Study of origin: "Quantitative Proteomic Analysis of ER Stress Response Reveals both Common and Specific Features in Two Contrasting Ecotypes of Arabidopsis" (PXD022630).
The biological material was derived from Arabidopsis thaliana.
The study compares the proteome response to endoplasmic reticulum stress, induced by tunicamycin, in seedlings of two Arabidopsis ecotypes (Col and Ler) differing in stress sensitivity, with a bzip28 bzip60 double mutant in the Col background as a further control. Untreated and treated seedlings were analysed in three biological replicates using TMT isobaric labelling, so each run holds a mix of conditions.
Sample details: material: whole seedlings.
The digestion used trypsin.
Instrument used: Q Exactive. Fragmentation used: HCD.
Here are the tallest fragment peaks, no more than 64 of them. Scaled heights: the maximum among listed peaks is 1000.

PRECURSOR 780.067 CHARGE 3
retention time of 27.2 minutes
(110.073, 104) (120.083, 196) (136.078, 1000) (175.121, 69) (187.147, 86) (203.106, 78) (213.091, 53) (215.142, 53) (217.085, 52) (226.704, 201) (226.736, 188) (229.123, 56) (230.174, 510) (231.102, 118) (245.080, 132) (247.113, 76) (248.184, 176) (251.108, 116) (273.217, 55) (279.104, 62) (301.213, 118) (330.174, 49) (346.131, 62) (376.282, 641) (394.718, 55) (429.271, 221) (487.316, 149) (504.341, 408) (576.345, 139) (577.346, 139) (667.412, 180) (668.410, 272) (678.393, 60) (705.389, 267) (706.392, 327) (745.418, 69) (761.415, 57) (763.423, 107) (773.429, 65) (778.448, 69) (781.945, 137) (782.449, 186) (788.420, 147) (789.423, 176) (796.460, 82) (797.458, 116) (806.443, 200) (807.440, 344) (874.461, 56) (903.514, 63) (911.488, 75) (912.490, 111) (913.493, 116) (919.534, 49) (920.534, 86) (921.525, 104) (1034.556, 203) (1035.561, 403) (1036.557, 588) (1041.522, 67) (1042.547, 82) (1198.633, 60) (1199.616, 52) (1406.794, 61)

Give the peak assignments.
120.083: F immonium; 136.078: Y immonium; 187.147: int TI-CO; 203.106: int ET-CO; 213.091: int ET-H2O; 215.142: int TI; 217.085: int ED-CO; 229.123: int ID; 230.174: tag ion; 231.102: int ET; 245.080: int ED; 251.108: int DY-CO; 273.217: a1; 279.104: int DY; 301.213: b1; 330.174: int TID; 346.131: int TED; 376.282: y1; 429.271: b2; 487.316: y2-NH3; 504.341: y2; 576.345: b3; 667.412: y3; 705.389: b4; 778.448: y4-H2O; 788.420: b5-H2O; 789.423: b5-NH3; 796.460: y4; 806.443: b5; 911.488: y5; 919.534: b6; 1034.556: b7

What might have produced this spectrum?
1. (tmt)-AQFETIDYTEDEYQK(tmt): 0.99

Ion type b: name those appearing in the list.
b1, b2, b3, b4, b5, b6 and b7.

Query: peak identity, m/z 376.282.
Ion y1 is the peak at m/z 376.282: the last residue (K), charge 1+.